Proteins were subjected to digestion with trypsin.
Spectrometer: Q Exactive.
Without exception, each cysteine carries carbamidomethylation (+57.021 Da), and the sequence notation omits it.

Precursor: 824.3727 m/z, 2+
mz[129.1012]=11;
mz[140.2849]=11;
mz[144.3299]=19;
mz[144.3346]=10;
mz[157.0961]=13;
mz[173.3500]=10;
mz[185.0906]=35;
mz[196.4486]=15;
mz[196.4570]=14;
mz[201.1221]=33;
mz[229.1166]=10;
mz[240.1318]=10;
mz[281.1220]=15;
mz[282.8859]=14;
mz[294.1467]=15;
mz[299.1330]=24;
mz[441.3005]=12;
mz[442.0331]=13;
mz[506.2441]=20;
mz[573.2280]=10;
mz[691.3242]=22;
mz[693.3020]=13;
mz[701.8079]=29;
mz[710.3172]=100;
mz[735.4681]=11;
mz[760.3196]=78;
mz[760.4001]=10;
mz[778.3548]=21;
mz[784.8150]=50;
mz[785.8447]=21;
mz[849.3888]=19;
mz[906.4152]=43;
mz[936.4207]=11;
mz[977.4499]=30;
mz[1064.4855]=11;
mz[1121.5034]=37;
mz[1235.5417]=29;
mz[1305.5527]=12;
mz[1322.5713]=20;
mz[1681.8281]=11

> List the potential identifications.
DLPSNGSAGASGQTEEK (confidence 99%)

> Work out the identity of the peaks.
y1-H2O: 129.1012
int(PS-CO): 157.0961
int(PS): 185.0906
a2: 201.1221
b2: 229.1166
int(PSN-H2O): 281.1220
int(PSN): 299.1330
y4: 506.2441
y6: 691.3242
y15-NH3++: 701.8079
y15++: 710.3172
y7: 778.3548
y8: 849.3888
y9: 906.4152
y10: 977.4499
y11: 1064.4855
y12: 1121.5034
y13: 1235.5417
y14-NH3: 1305.5527
y14: 1322.5713